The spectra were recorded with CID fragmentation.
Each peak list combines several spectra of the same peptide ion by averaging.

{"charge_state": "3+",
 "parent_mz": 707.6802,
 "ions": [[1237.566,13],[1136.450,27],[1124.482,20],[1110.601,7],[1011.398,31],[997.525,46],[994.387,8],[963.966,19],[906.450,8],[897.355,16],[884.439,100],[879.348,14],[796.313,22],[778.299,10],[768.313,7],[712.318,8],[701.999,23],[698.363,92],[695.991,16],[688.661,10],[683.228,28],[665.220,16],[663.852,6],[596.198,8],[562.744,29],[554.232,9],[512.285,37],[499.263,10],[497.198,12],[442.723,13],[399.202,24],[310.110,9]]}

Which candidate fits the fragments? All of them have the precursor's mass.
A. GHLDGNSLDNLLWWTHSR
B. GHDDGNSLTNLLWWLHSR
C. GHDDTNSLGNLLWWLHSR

B - GHDDGNSLTNLLWWLHSR.

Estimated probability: 0.99
Labelled peaks:
310.11  b3
399.20  y3
442.72  y6^2+
497.20  b10-H2O^2+
499.26  y7^2+
512.29  y4
554.23  b11-NH3^2+
562.74  b11^2+
596.20  b6
665.22  b7-H2O
683.23  b7
688.66  y17^3+
698.36  y5
702.00  prec-NH3^3+
712.32  b13^2+
768.31  a8
778.30  b8-H2O
796.31  b8
879.35  b9-H2O
884.44  y6
897.36  b9
906.45  y15^2+
963.97  y16^2+
997.53  y7
1011.40  b10
1110.60  y8
1124.48  b11
1237.57  b12